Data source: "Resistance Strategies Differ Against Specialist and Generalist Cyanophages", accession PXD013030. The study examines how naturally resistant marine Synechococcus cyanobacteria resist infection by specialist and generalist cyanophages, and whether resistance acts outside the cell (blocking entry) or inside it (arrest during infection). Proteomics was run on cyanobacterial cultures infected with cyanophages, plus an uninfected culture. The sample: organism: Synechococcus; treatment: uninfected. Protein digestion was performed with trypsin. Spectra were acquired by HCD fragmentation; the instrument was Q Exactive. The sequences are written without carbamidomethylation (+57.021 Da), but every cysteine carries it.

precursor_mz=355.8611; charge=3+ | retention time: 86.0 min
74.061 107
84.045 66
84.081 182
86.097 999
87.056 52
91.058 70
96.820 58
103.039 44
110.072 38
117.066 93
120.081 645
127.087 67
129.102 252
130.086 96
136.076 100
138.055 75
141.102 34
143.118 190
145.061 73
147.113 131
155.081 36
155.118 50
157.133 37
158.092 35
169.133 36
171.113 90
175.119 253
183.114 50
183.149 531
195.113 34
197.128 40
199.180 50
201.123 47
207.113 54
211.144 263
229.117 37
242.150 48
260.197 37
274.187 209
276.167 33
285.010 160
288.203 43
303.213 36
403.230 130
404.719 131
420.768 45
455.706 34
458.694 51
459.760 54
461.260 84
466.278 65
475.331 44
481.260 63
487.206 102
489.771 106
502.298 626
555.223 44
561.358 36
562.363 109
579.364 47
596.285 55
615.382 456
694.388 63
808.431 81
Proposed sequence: SGLNDLYKR [99%]
Precursor error: +0.0 ppm | Bond coverage: 8 of 8 | Measured neutral mass: 1064.561 Da | Specificity: one end was not made by the enzyme | Residues the ladder does not order: none
Labelled peaks: 84.081: immonium K-17; 86.097: immonium L/I; 87.056: immonium N; 117.066: a2; 136.076: immonium Y; 145.061: b2; 158.092: y1-17; 175.119: y1; 303.213: y2; 404.719: y6(2+); 461.260: y7(2+); 466.278: y3; 481.260: y8-17(2+); 489.771: y8(2+); 579.364: y4; 694.388: y5; 808.431: y6